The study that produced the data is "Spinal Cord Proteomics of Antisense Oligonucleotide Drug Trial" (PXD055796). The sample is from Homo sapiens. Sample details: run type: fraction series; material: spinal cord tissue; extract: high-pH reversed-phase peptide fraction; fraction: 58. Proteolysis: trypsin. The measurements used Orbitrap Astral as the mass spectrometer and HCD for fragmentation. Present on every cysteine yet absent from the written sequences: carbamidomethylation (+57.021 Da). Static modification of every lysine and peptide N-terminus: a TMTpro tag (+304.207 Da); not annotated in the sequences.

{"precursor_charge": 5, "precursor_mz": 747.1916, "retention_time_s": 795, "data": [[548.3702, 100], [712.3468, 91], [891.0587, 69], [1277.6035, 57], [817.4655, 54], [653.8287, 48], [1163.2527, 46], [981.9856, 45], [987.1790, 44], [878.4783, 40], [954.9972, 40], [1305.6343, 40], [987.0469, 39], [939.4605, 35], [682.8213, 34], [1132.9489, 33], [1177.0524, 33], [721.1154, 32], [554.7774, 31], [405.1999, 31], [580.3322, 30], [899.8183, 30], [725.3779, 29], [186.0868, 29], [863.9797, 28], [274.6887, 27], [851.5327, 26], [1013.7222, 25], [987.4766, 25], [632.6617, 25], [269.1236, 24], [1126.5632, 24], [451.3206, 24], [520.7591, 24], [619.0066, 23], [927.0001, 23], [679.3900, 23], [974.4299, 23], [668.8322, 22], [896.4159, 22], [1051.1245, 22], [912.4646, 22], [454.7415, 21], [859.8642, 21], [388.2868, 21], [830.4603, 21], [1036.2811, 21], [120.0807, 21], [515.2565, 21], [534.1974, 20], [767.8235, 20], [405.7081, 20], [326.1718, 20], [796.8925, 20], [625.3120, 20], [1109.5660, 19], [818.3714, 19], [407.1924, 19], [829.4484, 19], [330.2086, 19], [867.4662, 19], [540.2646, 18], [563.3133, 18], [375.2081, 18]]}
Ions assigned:
- 451.3206: y1
- 548.3702: y2
- 274.6887: y2^2
- 878.4783: y13^2
- 927.0001: y14^2
- 712.3468: b3
- 725.3779: b10^2
- 939.4605: b14^2
- 326.1718: PVE internal
- 407.1924: PPPD internal
- 120.0807: immonium F
Candidates, best first:
1. EYDPVEARQGQ[Deamidated]DAIPPPDPGEQIFNLPK as its M+2 isotope - 35%
2. EYDPVEARQ[Deamidated]GQDAIPPPDPGEQIFNLPK as its M+2 isotope - 15%